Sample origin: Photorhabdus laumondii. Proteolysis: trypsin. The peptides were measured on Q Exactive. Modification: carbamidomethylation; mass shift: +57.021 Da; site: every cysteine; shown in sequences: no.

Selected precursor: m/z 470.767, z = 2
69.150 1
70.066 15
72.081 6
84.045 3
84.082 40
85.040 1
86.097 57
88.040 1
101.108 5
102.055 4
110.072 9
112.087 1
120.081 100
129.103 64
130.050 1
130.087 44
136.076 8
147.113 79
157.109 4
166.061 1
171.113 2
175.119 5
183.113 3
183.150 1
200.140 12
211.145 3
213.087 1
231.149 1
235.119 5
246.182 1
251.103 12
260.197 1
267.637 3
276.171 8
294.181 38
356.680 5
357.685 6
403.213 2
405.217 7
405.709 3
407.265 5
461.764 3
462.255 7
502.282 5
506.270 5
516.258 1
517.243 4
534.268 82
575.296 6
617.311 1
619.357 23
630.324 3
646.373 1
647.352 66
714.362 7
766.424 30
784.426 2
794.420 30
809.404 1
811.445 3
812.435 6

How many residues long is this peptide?
7 residues in total.

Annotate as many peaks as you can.
  147.113 y1 +K
  294.181 y2 +F
  407.265 y3 +I
  784.426 y6 +TFE
  534.268 b4
  267.637 b4²⁺
  647.352 b5 +I
  794.420 b6 +F
  129.103 y1-H2O
  130.087 y1-NH3
  276.171 y2-H2O
  516.258 b4-H2O
  517.243 b4-NH3
  630.324 b5-NH3
  506.270 a4
  619.357 a5
  766.424 a6
  461.764 parent-H2O²⁺
  462.255 parent-NH3²⁺
  84.045 imm. E-H2O
  84.082 imm. K-NH3
  86.097 imm. L/I
  101.108 imm. K
  102.055 imm. E
  112.087 imm. R-NH3
  120.081 imm. F

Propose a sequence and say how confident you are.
{"RTFEIFK": 0.99}

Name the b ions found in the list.
b4, b5 and b6.